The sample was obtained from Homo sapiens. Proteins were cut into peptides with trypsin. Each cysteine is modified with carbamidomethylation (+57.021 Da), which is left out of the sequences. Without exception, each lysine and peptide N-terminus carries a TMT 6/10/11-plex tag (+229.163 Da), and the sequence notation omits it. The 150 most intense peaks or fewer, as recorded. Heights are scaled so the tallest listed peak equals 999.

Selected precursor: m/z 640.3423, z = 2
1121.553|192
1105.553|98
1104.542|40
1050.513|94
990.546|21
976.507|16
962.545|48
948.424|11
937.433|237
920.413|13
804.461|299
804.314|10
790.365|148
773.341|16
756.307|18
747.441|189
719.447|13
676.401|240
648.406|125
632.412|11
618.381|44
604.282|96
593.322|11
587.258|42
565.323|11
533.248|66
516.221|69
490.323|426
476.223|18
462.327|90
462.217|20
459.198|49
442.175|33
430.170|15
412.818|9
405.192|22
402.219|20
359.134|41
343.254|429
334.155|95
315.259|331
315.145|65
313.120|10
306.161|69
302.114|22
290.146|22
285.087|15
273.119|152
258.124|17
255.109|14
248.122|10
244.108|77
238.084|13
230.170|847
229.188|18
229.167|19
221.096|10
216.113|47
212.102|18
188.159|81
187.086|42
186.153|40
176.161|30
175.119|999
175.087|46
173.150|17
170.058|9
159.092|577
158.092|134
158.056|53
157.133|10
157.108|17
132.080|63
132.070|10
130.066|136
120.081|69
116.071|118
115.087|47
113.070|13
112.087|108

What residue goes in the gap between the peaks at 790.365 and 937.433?
The spacing comes out at 147.068. That corresponds to phenylalanine (F), residue mass 147.068.

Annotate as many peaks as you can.
112.087: imm. R-NH3 | 120.081: imm. F | 157.108: y1-H2O | 158.092: y1-NH3 | 159.092: imm. W | 175.119: y1 | 216.113: internal-GW-CO | 230.170: intact tag | 244.108: internal-GW | 258.124: y4-H2O^2 | 273.119: y2-NH3 | 290.146: y2 | 302.114: internal-WD | 306.161: internal-FW-CO | 315.145: internal-WAG | 315.259: a1 | 334.155: internal-FW | 343.254: b1 | 359.134: internal-GWD | 405.192: internal-FWA | 430.170: internal-AGWD | 459.198: y3-NH3 | 462.217: internal-FWAG | 462.327: a2 | 476.223: y3 | 490.323: b2 | 516.221: y4-NH3 | 533.248: y4 | 587.258: y5-NH3 | 604.282: y5 | 648.406: a3 | 676.401: b3 | 719.447: a4 | 747.441: b4 | 773.341: y6-NH3 | 790.365: y6 | 804.461: b5 | 920.413: y7-NH3 | 937.433: y7 | 962.545: a6 | 990.546: b6 | 1105.553: b7

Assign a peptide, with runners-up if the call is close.
LFWAGWDR [0.99]

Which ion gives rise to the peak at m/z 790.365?
Identity of m/z 790.365: y6 - the last 6 residues (WAGWDR), charge 1+.

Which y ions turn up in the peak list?
y1, y2, y3, y4, y5, y6 and y7.

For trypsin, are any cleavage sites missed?
No site was missed.

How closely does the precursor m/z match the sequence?
Against the calculated m/z of 640.3429, the error is -0.9 ppm.